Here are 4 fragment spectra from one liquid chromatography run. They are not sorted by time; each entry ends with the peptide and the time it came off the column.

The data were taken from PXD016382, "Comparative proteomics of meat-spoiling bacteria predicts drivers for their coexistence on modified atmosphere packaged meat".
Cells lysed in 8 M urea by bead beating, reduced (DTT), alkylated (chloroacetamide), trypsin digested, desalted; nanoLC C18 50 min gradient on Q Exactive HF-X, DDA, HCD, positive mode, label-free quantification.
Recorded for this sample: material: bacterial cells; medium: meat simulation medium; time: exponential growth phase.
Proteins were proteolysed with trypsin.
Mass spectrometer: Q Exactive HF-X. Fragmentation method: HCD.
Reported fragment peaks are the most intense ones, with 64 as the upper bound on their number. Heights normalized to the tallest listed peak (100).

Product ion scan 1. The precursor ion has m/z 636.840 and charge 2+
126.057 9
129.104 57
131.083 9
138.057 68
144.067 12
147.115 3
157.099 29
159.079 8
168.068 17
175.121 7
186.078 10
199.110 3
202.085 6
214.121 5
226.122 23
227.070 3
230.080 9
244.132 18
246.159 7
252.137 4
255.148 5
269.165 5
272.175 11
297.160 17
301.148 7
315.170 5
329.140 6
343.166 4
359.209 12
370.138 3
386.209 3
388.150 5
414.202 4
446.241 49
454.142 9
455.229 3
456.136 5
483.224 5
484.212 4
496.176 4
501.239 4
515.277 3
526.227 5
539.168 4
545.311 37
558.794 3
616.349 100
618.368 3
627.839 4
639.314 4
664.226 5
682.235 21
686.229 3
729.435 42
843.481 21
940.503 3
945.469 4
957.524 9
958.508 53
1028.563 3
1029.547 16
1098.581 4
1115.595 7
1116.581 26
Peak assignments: 175.12 = y1, 272.18 = y2, 359.21 = y3, 446.24 = y4, 545.31 = y5, 616.35 = y6, 729.44 = y7, 843.48 = y8, 958.51 = y9, 1029.55 = y10, 515.28 = y10(2+), 1116.58 = y11, 558.79 = y11(2+), 157.10 = b2, 244.13 = b3, 315.17 = b4, 255.15 = y2-17, 940.50 = y9-18, 226.12 = b3-18, 297.16 = b4-18, 526.23 = b6-18, 639.31 = b7-18, 129.10 = a2, 627.84 = parent-18(2+), 131.08 = int. SA-28, 159.08 = int. SA, 202.09 = int. N[Deamidated]N-28, 230.08 = int. N[Deamidated]N, 343.17 = int. N[Deamidated]NI, 388.15 = int. SAN[Deamidated]N, 414.20 = int. AN[Deamidated]NI
Possible peptides: {"GVSAN[Deamidated]NIAVSSPR": "99%"}
Eluted at 35.3 min

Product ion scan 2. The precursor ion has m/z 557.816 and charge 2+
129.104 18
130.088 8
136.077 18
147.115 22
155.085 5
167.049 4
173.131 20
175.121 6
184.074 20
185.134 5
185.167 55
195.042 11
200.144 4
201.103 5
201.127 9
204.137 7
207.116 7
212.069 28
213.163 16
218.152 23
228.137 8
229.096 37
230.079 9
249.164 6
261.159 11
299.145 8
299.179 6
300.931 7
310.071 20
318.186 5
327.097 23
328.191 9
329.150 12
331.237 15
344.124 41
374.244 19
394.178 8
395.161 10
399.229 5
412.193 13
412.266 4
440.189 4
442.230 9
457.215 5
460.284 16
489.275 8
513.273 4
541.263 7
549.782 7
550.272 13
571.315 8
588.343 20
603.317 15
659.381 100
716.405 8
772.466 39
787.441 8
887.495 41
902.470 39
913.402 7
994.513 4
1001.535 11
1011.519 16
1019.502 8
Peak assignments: 147.12 = y1, 374.24 = y3, 489.28 = y4, 603.32 = y5, 716.41 = y6, 787.44 = y7, 902.47 = y8, 1001.54 = y9, 213.16 = b2, 328.19 = b3, 399.23 = b4, 129.10 = y1-18, 130.09 = y1-17, 185.17 = a2, 344.12 = int. NN[Deamidated]N
Possible peptides: {"IVDAINN[Deamidated]NIK": "95%"}
Eluted at 37.9 min

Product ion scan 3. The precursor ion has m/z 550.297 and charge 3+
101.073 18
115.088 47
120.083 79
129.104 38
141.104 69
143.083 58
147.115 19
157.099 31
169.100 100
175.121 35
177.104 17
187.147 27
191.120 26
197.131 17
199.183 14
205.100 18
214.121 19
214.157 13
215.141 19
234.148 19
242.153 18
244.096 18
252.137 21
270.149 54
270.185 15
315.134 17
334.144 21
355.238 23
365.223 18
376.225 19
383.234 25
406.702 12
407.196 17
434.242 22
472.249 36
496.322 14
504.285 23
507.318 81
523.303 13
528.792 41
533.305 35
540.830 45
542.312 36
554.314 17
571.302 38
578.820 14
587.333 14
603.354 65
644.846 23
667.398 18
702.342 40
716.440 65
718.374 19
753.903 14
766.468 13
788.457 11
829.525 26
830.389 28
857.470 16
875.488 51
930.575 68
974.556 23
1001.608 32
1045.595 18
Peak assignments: 147.12 = y1, 788.46 = y7, 875.49 = y8, 974.56 = y9, 1045.60 = y10, 523.30 = y10(2+), 587.33 = y11(2+), 644.85 = y12(2+), 753.90 = y14(2+), 143.08 = b2, 214.12 = b3, 129.10 = y1-18, 857.47 = y8-18, 578.82 = y11-17(2+), 115.09 = a2, 315.13 = int. DQA, 334.14 = int. AFD, 101.07 = imm. Q, 120.08 = imm. F
Possible peptides: {"AAAFDQAVSSLRPMGK": "99%"}
Eluted at 46.5 min

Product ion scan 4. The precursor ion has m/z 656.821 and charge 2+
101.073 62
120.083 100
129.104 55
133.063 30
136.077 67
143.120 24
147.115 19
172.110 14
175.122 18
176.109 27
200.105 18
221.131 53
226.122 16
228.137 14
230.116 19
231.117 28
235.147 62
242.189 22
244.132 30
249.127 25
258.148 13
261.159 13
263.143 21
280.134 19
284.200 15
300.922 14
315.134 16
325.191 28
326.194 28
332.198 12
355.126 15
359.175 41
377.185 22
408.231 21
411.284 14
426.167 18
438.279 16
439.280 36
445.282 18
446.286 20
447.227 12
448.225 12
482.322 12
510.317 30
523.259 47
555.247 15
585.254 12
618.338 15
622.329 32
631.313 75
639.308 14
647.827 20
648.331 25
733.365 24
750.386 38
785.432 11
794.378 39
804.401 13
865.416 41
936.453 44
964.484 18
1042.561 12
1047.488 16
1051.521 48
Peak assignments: 133.06 = y1, 280.13 = y2, 408.23 = y3, 523.26 = y4, 622.33 = y5, 750.39 = y7, 865.42 = y8, 936.45 = y9, 249.13 = b2, 377.19 = b3, 448.23 = b4, 733.37 = y7-17, 1047.49 = y10-17, 231.12 = b2-18, 359.18 = b3-18, 221.13 = a2, 228.14 = int. GAV, 315.13 = int. QAD, 101.07 = imm. Q, 120.08 = imm. F
Possible peptides: {"FTQADGAVDKFN": "99%"}
Eluted at 37.9 min